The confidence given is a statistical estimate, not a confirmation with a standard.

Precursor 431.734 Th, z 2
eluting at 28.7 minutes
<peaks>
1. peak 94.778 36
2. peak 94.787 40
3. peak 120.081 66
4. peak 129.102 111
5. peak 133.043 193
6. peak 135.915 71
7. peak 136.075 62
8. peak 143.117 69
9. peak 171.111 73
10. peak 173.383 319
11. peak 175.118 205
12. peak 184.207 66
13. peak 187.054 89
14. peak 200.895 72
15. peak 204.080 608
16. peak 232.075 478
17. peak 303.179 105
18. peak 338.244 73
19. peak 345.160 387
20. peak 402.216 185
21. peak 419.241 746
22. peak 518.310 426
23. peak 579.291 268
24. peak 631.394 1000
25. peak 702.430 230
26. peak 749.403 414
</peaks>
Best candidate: C(+57.02)ALVPFR
Confidence: secure, 99%
Competing matches: nothing close
Modified residues: carbamidomethylation on C1; Chemical formula: C39H63N11O9S; Matched intensity: 71%; Backbone bonds with an ion: 5 of 6; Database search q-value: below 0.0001; Protein match: Arsenical pump-driving ATPase (arsA2, A0A0D8FV08); Location: 352-358; Species: Ferrimicrobium acidiphilum; Order not fixed by the main ion series: P5-F6
Annotated peaks: 631.39: y5+, 419.24: y3+, 204.08: a2+, 232.08: b2+, 518.31: y4+, 345.16: b3+, 702.43: y6+, 175.12: y1+, 133.04: a1+, 402.22: y3-NH3+, 120.08: immonium F

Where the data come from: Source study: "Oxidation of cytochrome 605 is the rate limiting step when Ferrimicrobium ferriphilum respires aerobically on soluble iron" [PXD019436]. In terms of species, the sample is from Ferrimicrobium acidiphilum DSM 19497. Conditions of this sample: strain: DSM 19497; material: cells. Proteolysis was carried out with trypsin. Setup: Orbitrap Fusion, HCD.